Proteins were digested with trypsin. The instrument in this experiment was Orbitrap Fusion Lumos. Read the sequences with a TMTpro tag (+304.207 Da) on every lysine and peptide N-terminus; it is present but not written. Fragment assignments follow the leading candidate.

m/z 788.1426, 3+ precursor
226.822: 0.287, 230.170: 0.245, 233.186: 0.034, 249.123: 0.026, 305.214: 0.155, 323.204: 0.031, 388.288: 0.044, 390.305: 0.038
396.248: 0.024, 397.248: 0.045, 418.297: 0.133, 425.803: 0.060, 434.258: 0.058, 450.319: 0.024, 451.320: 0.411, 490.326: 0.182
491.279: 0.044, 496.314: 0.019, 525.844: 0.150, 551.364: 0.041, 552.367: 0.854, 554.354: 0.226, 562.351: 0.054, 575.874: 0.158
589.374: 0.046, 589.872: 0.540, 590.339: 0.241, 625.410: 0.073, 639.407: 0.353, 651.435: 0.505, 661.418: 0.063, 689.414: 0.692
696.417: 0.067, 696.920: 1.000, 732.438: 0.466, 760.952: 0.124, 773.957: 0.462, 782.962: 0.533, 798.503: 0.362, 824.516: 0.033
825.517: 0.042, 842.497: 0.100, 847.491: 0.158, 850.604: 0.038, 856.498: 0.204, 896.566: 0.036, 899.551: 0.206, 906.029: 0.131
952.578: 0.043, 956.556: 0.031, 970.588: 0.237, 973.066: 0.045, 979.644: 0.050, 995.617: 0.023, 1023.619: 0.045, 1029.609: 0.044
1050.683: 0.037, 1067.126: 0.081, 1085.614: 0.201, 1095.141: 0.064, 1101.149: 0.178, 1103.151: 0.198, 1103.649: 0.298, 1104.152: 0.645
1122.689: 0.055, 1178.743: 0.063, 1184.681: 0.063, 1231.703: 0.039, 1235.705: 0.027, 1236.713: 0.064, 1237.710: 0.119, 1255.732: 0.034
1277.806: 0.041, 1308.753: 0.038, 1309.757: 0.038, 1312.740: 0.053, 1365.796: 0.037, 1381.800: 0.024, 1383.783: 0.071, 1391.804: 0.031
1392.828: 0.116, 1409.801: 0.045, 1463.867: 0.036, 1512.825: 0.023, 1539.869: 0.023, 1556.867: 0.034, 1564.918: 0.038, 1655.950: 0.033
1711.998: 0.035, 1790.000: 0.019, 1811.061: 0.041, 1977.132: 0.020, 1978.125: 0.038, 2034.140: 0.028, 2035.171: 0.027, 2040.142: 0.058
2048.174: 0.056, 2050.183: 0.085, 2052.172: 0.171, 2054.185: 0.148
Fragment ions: 249.123 [int(TF)]; 305.214 [tag ion]; 390.305 [a1]; 418.297 [b1]; 425.803 [b2^2]; 451.320 [y1]; 490.326 [b3^2]; 525.844 [b4^2]; 552.367 [y2]; 554.354 [b5^2]; 562.351 [int(KE)]; 589.872 [b6^2]; 639.407 [b7^2]; 651.435 [y3]; 696.920 [b8^2]; 732.438 [b9^2]; 773.957 [b10-18^2]; 782.962 [b10^2]; 798.503 [y4]; 847.491 [b11-18^2]; 850.604 [b2]; 856.498 [b11^2]; 899.551 [y5]; 906.029 [b12^2]; 952.578 [y6-18]; 956.556 [b13^2]; 970.588 [y6]; 973.066 [y13^2]; 979.644 [b3]; 1050.683 [b4]; 1085.614 [y7]; 1178.743 [b6]; 1184.681 [y8]; 1237.710 [y9-18]; 1255.732 [y9]; 1277.806 [b7]; 1312.740 [y10]; 1383.783 [y11]; 1392.828 [b8]; 1463.867 [b9]; 1512.825 [y12]; 1564.918 [b10]; 1711.998 [b11]; 1811.061 [b12]
Possible identities: {"LKEAGAVDATFVTK": "very strong"}
Chemical formula: C89[13C]21H183N19[15N]6O30; Calculated monoisotopic mass: 2361.4089 Da; Precursor error: -1.3 ppm; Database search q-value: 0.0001; Order not shown by the fragments: none